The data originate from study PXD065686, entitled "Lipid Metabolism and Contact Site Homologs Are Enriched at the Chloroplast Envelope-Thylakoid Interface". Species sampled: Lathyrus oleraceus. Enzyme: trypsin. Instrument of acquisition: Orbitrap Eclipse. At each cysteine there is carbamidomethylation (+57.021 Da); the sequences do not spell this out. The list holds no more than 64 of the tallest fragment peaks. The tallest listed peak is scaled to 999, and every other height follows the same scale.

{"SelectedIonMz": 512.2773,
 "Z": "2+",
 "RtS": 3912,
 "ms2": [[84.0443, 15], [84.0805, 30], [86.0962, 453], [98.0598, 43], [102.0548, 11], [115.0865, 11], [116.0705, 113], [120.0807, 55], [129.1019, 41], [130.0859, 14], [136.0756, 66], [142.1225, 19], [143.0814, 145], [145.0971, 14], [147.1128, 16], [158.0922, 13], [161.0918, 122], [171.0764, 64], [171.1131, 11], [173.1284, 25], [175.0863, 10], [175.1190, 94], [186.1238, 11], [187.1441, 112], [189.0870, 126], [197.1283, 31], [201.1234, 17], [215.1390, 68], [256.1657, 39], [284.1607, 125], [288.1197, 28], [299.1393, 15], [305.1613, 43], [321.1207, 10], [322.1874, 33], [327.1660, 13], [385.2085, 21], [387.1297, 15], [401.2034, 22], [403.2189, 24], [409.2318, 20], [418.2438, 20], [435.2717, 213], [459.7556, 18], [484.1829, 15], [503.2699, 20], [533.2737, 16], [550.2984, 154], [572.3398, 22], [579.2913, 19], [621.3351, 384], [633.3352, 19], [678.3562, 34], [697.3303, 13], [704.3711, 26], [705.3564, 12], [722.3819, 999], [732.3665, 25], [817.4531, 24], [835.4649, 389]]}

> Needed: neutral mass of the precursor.
1022.540 Da, the result of (m/z minus 1.00728) times 2.

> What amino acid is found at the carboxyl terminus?
It is arginine (R).

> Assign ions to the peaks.
175.1190 is y1 +R | 322.1874 is y2 +F | 435.2717 is y3 +L | 550.2984 is y4 +D | 621.3351 is y5 +A | 722.3819 is y6 +T | 835.4649 is y7 +I | 189.0870 is b2 +ST | 403.2189 is b4 +IT | 158.0922 is y1-NH3 | 305.1613 is y2-NH3 | 533.2737 is y4-NH3 | 704.3711 is y6-H2O | 705.3564 is y6-NH3 | 817.4531 is y7-H2O | 409.2318 is y7-H2O^2 | 459.7556 is y8-H2O^2 | 171.0764 is b2-H2O | 284.1607 is b3-H2O | 385.2085 is b4-H2O | 161.0918 is a2 | 503.2699 is p-H2O^2 | 187.1441 is internal-TI-CO | 197.1283 is internal-TI-H2O | 215.1390 is internal-TI | 288.1197 is internal-TAD | 401.2034 is internal-ITAD | 86.0962 is immonium L/I | 120.0807 is immonium F

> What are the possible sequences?
STITADLFR
Confidence: 0.99

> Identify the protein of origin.
Uncharacterized protein (KIW84_076883, A0A9D4VZG8, Pisum sativum), residues 187 to 195.